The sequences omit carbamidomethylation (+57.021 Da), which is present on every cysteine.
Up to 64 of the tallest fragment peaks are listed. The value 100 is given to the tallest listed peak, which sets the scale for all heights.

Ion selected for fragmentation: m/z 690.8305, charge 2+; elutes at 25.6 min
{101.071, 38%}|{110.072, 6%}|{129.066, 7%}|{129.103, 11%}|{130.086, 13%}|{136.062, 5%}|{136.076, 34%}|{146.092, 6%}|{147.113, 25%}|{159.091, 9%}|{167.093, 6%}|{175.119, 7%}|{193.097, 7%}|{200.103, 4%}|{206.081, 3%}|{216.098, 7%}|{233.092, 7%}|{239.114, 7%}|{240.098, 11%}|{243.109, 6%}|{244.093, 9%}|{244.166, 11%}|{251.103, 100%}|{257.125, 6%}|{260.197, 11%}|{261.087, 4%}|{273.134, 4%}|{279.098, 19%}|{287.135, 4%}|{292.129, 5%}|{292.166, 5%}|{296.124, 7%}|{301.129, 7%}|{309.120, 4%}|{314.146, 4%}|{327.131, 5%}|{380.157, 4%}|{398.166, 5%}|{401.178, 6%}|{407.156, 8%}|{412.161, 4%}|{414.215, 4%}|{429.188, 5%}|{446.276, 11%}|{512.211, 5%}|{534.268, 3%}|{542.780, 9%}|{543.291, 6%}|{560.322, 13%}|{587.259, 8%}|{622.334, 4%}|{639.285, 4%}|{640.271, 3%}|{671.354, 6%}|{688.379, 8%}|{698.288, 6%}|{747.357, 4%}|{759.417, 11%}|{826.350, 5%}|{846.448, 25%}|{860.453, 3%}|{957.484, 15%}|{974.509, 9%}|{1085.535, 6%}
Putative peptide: DYQQSAQNWIK (prob. 99%)
Calculated mass: 1379.6470 Da | Matched intensity: 72% | Cleavages seen: 9 of 10 | Precursor neutral mass: 1379.646 Da | Residues the ladder does not order: D1-Y2
What each peak is: [(101.071, "imm(Q)"), (129.103, "y1-H2O"), (130.086, "y1-NH3"), (136.076, "imm(Y)"), (147.113, "y1"), (159.091, "imm(W)"), (200.103, "int(AQ)"), (216.098, "int(QS)"), (243.109, "int(QN)"), (251.103, "a2"), (257.125, "int(QQ)"), (260.197, "y2"), (261.087, "b2-H2O"), (273.134, "int(NW-CO)"), (279.098, "b2"), (287.135, "int(QSA)"), (292.129, "int(YQ)"), (301.129, "int(NW)"), (314.146, "int(AQN)"), (401.178, "int(SAQN)"), (407.156, "b3"), (414.215, "int(NWI)"), (429.188, "int(QNW)"), (446.276, "y3"), (542.780, "y9-H2O 2+"), (543.291, "y4-NH3"), (560.322, "y4"), (671.354, "y5-NH3"), (688.379, "y5"), (759.417, "y6"), (846.448, "y7"), (957.484, "y8-NH3"), (974.509, "y8"), (1085.535, "y9-NH3")]

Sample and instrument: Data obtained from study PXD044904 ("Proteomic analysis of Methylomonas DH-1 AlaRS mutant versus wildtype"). Species sampled: Methylomonas sp. Sample details: strain: DH-1; material: cells; medium: nitrate mineral salts medium with 20% methane. Proteins were subjected to digestion with trypsin. For these measurements the instrument was Q Exactive Plus and fragmentation was done by HCD.